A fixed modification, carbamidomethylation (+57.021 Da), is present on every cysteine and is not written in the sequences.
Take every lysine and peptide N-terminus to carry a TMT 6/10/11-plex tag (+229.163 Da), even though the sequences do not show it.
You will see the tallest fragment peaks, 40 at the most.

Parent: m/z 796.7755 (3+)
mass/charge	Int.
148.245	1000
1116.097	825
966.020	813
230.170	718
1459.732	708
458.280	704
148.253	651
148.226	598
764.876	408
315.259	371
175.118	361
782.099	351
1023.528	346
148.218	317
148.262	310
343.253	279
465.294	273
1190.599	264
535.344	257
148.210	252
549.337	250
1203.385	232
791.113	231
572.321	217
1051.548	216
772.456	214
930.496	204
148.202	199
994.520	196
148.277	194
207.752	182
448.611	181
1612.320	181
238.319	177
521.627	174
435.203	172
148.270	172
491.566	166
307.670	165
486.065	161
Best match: IDGGKPATGSTGTQEELLR
Conf.: good
PTMs: only the fixed ones
Backbone bonds with an ion: 8 of 18
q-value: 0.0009
Protein match: Molecule interacting with CasL protein 1 (MICAL1, A0ABI7VWA0)
Position in protein: 537-555
Explained peaks: y1 175.118, y11 1190.599, y14 1459.732, y17(2+) 966.020, y18(2+) 1023.528, b1 343.253, b2 458.280, b4 572.321, b5(2+) 465.294, b7(2+) 549.337, b16(2+) 994.520, a1 315.259, cleaved tag 230.170

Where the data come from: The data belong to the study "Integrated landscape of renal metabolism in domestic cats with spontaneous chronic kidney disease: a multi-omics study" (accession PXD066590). The specimen is from Felis catus. Conditions of this sample: material: kidney medulla. The proteins were cleaved with trypsin. Spectra from Orbitrap Fusion Lumos.